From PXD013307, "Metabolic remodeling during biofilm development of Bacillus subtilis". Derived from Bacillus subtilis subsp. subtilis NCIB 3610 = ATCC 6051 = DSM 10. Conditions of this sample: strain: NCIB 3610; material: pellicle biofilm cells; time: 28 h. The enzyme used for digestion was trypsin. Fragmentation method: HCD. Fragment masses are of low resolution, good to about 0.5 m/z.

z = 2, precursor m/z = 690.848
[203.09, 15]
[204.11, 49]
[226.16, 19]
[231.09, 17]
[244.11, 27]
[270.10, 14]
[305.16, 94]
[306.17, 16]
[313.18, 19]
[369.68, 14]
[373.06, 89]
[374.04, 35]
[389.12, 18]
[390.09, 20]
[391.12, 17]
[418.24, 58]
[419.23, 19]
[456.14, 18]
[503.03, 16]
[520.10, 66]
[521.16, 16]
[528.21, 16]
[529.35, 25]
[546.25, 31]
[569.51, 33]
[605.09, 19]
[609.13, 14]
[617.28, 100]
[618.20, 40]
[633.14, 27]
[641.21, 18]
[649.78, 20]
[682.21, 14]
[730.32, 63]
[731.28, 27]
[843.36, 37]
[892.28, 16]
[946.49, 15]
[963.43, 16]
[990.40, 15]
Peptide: ENM(ox)M(ox)LLAQLTGK
Probability: 0.99
Other contenders: none in contention
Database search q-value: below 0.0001; Source protein: Iron-uptake system-binding protein (feuA, P40409); Location: 151-162; Measured neutral mass: 1379.681 Da; Stretches of unproven order: E1-N2, G11-K12
Assignments: y2 204.11; b2-18 226.16; b2 244.11; y3 305.16; b3-18 373.06; b3 391.12; y4 418.24; y4 iso1 419.23; b4-18 520.10; y5-18 528.21; y5-17 529.35; y5 546.25; y10^2 569.51; y6 617.28; y6 iso1 618.20; b5-18 633.14; y7 730.32; y7 iso1 731.28; y8 843.36; b8 963.43; y9 990.40